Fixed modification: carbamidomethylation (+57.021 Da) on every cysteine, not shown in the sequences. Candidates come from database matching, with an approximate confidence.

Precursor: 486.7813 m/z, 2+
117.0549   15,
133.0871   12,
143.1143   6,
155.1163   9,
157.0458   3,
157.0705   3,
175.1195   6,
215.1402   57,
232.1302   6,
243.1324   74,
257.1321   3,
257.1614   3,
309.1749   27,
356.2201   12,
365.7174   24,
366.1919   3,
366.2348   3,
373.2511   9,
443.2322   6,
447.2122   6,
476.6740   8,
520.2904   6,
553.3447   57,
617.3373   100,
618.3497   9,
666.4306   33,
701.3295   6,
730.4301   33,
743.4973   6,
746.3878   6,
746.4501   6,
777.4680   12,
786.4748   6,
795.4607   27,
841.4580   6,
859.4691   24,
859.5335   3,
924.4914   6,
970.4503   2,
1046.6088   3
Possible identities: {"IELPM(ox)VVR": 0.99}
Molecular formula: C43H77N11O12S
Theoretical neutral mass: 971.5474 Da
Mass error: +0.7 ppm
Explained intensity: 74%
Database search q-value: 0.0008
From protein: aldehyde dehydrogenase (NAD(+)) (LOC101490532, A0A1S2YRP8)
Position in protein: 155-162
Neutral mass: 971.548 Da
Order taken from the database: none
Annotation: y5 at 617.3373; b2 at 243.1324; y5-CH4SO at 553.3447; a2 at 215.1402; y6-CH4SO at 666.4306; y6 at 730.4301; y5^2+ at 309.1749; y6^2+ at 365.7174; y7 at 859.4691; b3 at 356.2201; y3 at 373.2511; y1 at 175.1195; internal PM(ox)VV at 443.2322; y4 at 520.2904; y7-H2O at 841.4580; y2-NH3 at 257.1614

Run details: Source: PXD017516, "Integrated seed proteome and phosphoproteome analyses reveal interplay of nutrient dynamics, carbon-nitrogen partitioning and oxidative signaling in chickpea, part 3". The sample was sourced from Cicer arietinum. Proteolysis: trypsin. The instrument in this experiment was TripleTOF 6600.